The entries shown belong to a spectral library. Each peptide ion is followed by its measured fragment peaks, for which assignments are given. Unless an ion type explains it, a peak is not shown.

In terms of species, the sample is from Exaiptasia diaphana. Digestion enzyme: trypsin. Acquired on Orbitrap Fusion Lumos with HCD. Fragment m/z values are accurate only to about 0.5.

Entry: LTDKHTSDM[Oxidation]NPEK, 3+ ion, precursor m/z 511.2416
129.10: 59 "y1-H2O"
147.07: 20 "y1"
187.12: 23 "a2 or y3++"
373.15: 22 "y3"
449.96: 15 "b8++"
537.89: 28 "y9++"
580.40: 22 "b10++"
601.82: 25 "y10++"
634.25: 15 "y5"
659.37: 38 "y11++"
700.94: 40 "y12-H2O++"
709.90: 100 "y12++"
749.23: 12 "y6"
836.27: 17 "y7"
937.28: 21 "y8"
How sure: 99%

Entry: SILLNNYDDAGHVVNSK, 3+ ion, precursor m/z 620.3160
129.16: 100 "y1-H2O"
136.05: 41 "Imm-Y"
147.13: 30 "y1"
173.09: 96 "a2"
183.06: 33 "b2-H2O"
201.12: 76 "b2"
314.11: 28 "b3"
447.19: 29 "y4"
546.31: 25 "y5"
740.32: 27 "y7"
773.43: 32 "y14++"
811.46: 28 "y8"
1041.36: 26 "y10"
1042.37: 20 "y10 M+1"
How sure: 99%

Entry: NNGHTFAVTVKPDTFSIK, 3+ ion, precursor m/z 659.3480
120.01: 20 "Imm-F"
129.05: 100 "y1-H2O"
147.06: 38 "y1"
404.30: 20 "y7++"
468.21: 17 "y8++"
595.15: 18 "y5"
727.28: 18 "y13++"
742.21: 28 "b7"
807.33: 87 "y7"
808.33: 53 "y7 M+1"
841.37: 22 "b8"
859.34: 20 "b16++"
924.38: 18 "b9-H2O"
935.37: 22 "y8"
1034.44: 33 "y9"
How sure: 99%

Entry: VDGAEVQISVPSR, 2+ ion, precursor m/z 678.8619
175.01: 33 "y1"
187.09: 31 "a2"
215.13: 37 "b2"
244.11: 40 "a3"
272.09: 42 "b3"
343.15: 29 "b4"
359.15: 78 "y3"
458.19: 29 "y4"
472.14: 43 "b5"
543.17: 28 "a6 or y10++"
545.23: 74 "y5"
546.42: 27 "y5 M+1"
571.17: 24 "b6"
658.28: 60 "y6"
786.34: 100 "y7"
787.33: 55 "y7 M+1"
885.40: 70 "y8"
886.38: 43 "y8 M+1"
1014.42: 72 "y9"
1015.41: 29 "y9 M+1"
1142.47: 24 "y11"
How sure: 99%

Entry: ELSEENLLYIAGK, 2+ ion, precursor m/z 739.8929
129.15: 80 "y1-H2O"
136.06: 68 "Imm-Y"
147.10: 37 "y1"
204.13: 38 "y2"
215.14: 100 "a2"
243.13: 37 "b2"
258.08: 28 "y3-NH3"
275.15: 67 "y3"
312.13: 27 "b3-H2O"
388.24: 49 "y4"
551.30: 55 "y5"
552.32: 27 "y5 M+1"
664.29: 46 "y6"
684.28: 36 "b6-H2O"
777.34: 25 "y7"
787.35: 29 "a7"
891.38: 34 "y8"
1020.46: 36 "y9"
1021.45: 28 "y9 M+1"
1236.52: 41 "y11"
1237.52: 32 "y11 M+1"
How sure: 99%